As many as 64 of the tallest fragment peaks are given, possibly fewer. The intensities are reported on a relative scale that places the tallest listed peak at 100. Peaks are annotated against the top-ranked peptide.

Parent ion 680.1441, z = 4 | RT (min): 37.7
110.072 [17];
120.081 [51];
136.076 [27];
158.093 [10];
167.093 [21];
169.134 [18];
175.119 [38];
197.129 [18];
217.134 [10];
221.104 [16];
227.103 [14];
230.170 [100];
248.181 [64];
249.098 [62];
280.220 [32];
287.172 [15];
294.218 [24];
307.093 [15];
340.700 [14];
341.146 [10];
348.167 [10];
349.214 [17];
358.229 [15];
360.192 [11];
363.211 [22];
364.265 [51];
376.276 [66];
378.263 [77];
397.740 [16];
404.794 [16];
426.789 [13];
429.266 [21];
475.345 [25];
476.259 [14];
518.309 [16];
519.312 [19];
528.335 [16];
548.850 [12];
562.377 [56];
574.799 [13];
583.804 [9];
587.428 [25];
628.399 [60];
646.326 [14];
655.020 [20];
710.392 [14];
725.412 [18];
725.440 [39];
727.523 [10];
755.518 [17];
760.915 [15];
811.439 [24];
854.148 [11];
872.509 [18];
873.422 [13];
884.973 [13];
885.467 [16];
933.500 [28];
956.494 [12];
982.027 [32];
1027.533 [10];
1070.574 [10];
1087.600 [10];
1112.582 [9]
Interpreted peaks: 120.081 F immonium; 230.170 cleaved tag; 294.218 b(1) 2+; 358.229 y(4)-H2O 2+; 376.276 y(1); 378.263 b(3) 2+; 426.789 b(4) 2+; 548.850 b(6) 2+; 587.428 b(1); 655.020 y(15) 3+; 710.392 y(10) 2+; 727.523 a(3); 755.518 b(3); 760.915 y(11) 2+; 811.439 y(12) 2+; 884.973 y(13) 2+; 885.467 y(13) 2+ isotope; 933.500 y(14) 2+; 982.027 y(15) 2+
Proposed sequence: (+229.16)-K(+229.16)PAPPFTTSTLQQESNRK(+229.16) (probable)
PTMs: a TMT 6/10/11-plex tag on the N-terminus, a TMT 6/10/11-plex tag on K1 and a TMT 6/10/11-plex tag on K18
Share of listed intensity explained: 37%
Bonds covered: 8 of 17
Source protein: DNA topoisomerase 1 (topA, P34185)
Location: 280-297
Organism: Synechococcus elongatus
Residues the ladder does not order: P2-A3, S9-R17

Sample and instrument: Organism(s): Synechococcus elongatus PCC 7942 = FACHB-805. The sample: strain: PCC 7942. For digestion, trypsin was used. What were the spectra measured on? Q Exactive HF.